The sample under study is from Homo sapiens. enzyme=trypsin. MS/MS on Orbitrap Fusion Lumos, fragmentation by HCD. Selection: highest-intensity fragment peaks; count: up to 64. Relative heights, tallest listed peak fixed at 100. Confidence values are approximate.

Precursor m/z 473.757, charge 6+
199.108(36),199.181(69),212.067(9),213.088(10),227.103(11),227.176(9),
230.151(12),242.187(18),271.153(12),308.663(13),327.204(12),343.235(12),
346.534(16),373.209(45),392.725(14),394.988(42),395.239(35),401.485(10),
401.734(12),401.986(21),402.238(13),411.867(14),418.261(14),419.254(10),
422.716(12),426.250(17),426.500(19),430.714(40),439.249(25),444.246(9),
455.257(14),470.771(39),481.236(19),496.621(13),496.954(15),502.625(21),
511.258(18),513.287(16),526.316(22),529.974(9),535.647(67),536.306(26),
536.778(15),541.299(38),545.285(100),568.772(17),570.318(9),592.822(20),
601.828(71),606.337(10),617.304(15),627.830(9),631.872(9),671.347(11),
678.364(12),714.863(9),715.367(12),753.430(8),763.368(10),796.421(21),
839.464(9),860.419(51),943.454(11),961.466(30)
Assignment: RESSRPVKPPKKDVPDSQQHPAPEK
Assignment confidence: confident, 99%
Formula: C122H201N39O39
Monoisotopic mass: 2836.4944 Da
Matched intensity: 27%
Organism: Homo sapiens
Measured neutral mass: 2836.498 Da
Labelled peaks:
ion	m/z
y5++	271.153
b5++	308.663
b9+++	346.534
y3	373.209
y11+++	411.867
y4	444.246
b8++	470.771
b13+++	502.625
y9++	511.258
b14+++	535.647
y5	541.299
y10++	568.772
b16+++	606.337
y11++	617.304
b11++	631.872
y6	678.364
b13++	753.430